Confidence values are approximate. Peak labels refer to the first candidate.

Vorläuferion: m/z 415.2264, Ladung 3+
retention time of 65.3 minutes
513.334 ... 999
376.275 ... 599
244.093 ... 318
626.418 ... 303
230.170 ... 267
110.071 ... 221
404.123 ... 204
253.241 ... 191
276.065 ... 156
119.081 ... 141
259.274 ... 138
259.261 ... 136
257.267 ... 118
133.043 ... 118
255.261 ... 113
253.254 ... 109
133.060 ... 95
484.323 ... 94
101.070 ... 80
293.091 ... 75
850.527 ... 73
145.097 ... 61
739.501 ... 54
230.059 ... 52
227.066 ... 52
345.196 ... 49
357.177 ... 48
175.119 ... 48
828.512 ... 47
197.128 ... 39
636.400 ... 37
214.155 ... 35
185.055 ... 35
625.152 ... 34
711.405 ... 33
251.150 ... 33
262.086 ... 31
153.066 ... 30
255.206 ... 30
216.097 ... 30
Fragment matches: {"376.28": "y1 +K[+229.1629]", "513.33": "y2 +H", "626.42": "y3 +L", "739.50": "y4 +L", "262.09": "b2 +TC[+57.0215]", "850.53": "y5-17", "216.10": "internal DQ-28", "244.09": "internal DQ", "251.15": "internal LH", "276.07": "internal C[+57.0215]D", "357.18": "internal DQL", "404.12": "internal C[+57.0215]DQ", "101.07": "immonium Q", "110.07": "immonium H", "133.04": "immonium C(cam)", "230.17": "intact tag"}
Match: TC[+57.0215]DQLLHK[+229.1629]
Confidence: firm
Molecular formula: C50[13C]4H91N14[15N]O16S
Monoisotopic mass: 1242.6593 Da
Source protein: NAD(P) transhydrogenase, mitochondrial (MGAL_10B079845, A0A8B6HSX3)
Observed mass: 1242.657 Da

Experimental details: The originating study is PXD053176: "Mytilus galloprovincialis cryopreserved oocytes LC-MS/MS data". The sample material stems from Mytilus galloprovincialis. Recorded for this sample: material: oocytes; multiplexed conditions: seawater control, DMSO 1.5 M, ethylene glycol 1.5 M, each cryoprotectant with flash freezing or monitored slow freezing; fraction: 3. The protein sample was treated with trypsin for digestion. Source instrument: LTQ Orbitrap Elite.